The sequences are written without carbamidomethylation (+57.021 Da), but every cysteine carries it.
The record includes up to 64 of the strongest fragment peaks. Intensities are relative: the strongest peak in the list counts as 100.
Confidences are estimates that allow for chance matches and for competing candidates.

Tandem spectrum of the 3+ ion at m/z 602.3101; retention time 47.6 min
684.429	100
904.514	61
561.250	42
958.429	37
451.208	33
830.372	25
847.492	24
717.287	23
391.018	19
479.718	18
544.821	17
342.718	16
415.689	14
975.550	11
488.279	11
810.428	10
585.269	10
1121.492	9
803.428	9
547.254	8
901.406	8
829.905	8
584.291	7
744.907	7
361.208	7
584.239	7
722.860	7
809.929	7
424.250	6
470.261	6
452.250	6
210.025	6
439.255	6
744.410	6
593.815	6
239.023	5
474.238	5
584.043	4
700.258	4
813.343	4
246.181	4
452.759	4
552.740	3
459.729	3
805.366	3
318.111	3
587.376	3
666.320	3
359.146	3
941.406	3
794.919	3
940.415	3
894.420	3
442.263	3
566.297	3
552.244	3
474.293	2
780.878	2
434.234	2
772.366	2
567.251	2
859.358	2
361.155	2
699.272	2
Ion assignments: 684.429 [y6] | 904.514 [y8] | 958.429 [b10] | 830.372 [b8] | 847.492 [y7] | 717.287 [b7] | 544.821 [y10++] | 342.718 [y6++] | 975.550 [y9] | 488.279 [y9++] | 810.428 [y15++ isotope] | 1121.492 [b11] | 901.406 [b9] | 744.907 [y14++ isotope] | 361.208 [y3] | 809.929 [y15++] | 424.250 [y7++] | 439.255 [int(PLID)] | 744.410 [y14++] | 700.258 [b7-NH3] | 813.343 [b8-NH3] | 246.181 [y2] | 452.759 [y8++] | 318.111 [b3] | 587.376 [y5] | 941.406 [b10-NH3] | 940.415 [b10-H2O] | 474.293 [y4] | 699.272 [b7-H2O]
Candidate: DAMENGVLAGYPLIDVK, 0.99
Formula: C80H129N19O26S
Monoisotopic mass: 1803.9077 Da
Precursor error: +0.4 ppm
Intensity explained: 62%
Taxon: Staphylococcus aureus
Order not fixed by the main ion series: D1-A2, E4-V7, V16-K17

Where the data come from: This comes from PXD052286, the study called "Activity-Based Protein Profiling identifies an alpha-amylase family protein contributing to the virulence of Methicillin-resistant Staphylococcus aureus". organism=Staphylococcus aureus. Digestion was done with trypsin. The instrument in this experiment was LTQ Orbitrap; ions were fragmented by CID.